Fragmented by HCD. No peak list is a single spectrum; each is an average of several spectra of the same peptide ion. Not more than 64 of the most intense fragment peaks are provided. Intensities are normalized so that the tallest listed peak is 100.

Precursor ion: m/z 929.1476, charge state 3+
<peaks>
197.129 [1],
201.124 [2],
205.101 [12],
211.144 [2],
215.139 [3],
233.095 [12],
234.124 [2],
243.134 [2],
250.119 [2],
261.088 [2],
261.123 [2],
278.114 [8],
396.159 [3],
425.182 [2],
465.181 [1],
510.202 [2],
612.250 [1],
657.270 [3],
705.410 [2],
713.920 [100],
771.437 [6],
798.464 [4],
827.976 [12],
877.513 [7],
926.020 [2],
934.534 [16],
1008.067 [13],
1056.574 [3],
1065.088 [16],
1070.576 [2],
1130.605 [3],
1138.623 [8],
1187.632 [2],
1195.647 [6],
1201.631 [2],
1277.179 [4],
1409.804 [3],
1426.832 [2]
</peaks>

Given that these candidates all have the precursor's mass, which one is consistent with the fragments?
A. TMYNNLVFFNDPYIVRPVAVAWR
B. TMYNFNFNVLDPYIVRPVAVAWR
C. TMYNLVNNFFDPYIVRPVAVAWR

Candidate B.

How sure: 99%
Fragment annotation: 713.920: y12 2+, 934.534: y16 2+, 1065.088: y18 2+, 1008.067: y17 2+, 205.101: a2, 233.095: b2, 827.976: y14 2+, 1138.623: y19 2+, 278.114: int. YN, 877.513: y15 2+, 1195.647: y20 2+, 771.437: y13 2+, 1277.179: y21 2+, 798.464: y7, 657.270: b5, 396.159: b3, 1056.574: y18-NH3 2+, 1409.804: y12-NH3, 510.202: b4, 261.123: int. PY, 1426.832: y12, 425.182: int. YNF, 250.119: int. YN-CO, 705.410: y12-NH3 2+, 926.020: y16-NH3 2+, 197.129: int. PV